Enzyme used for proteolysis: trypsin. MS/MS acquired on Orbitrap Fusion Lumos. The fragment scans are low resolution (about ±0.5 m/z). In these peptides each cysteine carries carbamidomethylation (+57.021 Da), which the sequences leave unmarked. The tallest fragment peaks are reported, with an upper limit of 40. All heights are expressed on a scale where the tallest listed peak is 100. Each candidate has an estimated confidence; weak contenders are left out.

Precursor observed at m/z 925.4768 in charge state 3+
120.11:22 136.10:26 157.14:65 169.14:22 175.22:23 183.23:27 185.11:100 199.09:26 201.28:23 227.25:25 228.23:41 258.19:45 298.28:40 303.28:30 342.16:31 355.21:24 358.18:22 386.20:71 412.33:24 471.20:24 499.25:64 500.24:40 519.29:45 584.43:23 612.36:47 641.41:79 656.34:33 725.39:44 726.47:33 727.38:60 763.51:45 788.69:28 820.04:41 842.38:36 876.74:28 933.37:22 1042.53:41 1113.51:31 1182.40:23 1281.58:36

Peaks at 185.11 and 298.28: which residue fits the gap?
The gap is 113.17, which matches leucine or isoleucine (L/I), residue mass 113.08.

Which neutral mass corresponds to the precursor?
Evaluating 3 × (m/z − 1.00728) gives 2773.409 Da.

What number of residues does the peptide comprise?
Number of residues: 25.

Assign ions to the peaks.
y(1) = 175.22 | y(2) = 303.28 | y(4) = 519.29 | y(5) = 656.34 | y(6) = 727.38 | y(7) = 842.38 | y(9) = 1042.53 | y(10) = 1113.51 | y(12) = 1281.58 | y(12)(2+) = 641.41 | y(13)(3+) = 471.20 | y(14)(2+) = 763.51 | y(15)(2+) = 820.04 | y(16)(2+) = 876.74 | y(17)(2+) = 933.37 | y(21)(2+) = 1182.40 | y(21)(3+) = 788.69 | b(2) = 185.11 | b(3) = 298.28 | b(4) = 412.33 | a(2) or y(1)-18 = 157.14

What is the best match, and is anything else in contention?
1. ALLNPCQLLLLDEPAASLDAHSEQR (99%)

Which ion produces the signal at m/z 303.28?
m/z: 303.28 | Ion: y(2) | Description: the last 2 residues (QR), charge 1+

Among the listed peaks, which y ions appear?
y1, y2, y4, y5, y6, y7, y9, y10, y12, y13, y14, y15, y16, y17 and y21.

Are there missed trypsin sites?
Missed cleavages: none.

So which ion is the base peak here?
The ion b(2) accounts for m/z 185.11: the first 2 residues (AL), charge 1+.